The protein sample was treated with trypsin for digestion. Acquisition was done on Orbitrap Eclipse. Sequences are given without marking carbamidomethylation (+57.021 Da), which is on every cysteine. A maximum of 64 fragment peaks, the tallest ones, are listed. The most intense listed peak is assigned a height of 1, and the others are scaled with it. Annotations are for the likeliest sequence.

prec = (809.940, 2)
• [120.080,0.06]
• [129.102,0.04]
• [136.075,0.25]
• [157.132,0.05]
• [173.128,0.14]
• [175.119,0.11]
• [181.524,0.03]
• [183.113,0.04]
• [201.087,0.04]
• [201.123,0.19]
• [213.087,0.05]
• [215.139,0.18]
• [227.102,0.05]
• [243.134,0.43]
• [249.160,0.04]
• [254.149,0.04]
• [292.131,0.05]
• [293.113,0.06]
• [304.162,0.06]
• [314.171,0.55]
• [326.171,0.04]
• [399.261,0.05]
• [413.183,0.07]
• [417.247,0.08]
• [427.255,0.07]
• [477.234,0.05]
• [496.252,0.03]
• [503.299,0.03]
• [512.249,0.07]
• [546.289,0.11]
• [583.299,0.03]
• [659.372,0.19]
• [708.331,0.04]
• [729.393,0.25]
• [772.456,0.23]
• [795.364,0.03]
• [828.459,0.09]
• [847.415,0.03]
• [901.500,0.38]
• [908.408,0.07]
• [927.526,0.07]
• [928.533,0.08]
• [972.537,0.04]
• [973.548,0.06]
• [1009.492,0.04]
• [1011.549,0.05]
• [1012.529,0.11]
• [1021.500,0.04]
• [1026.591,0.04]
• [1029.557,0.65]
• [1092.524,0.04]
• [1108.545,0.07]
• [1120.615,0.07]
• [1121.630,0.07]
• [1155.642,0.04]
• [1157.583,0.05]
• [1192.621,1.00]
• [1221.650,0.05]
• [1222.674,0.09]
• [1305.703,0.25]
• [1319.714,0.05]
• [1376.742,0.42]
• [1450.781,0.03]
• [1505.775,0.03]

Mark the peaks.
{"y1 +R": 175.119, "y2 +E": 304.162, "y3 +I": 417.247, "y4 +E": 546.289, "y5 +L": 659.372, "y6 +L": 772.456, "y7 +E": 901.500, "y8 +Q": 1029.557, "y9 +Y": 1192.621, "y10 +L": 1305.703, "y11 +A": 1376.742, "y12 +E": 1505.775, "b2 +IE": 243.134, "b3 +A": 314.171, "b4 +L": 427.255, "b7 +YQE": 847.415, "y8-H2O": 1011.549, "y8-NH3": 1012.529, "a2": 215.139, "a4": 399.261, "int. EA": 201.087, "int. YQ": 292.131, "int. EALY": 477.234, "imm Y": 136.075}

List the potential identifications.
1) IEALYQELLEIER	99%
Looks chimeric with: TVISPDPNANVYEVVVPEWVAK, 3+, precursor 809.43. Ions: b2 201.123, y4 503.299, y6 729.393, y7 828.459, y8 927.526, b10 1009.492, y9 1026.591, y10 1155.642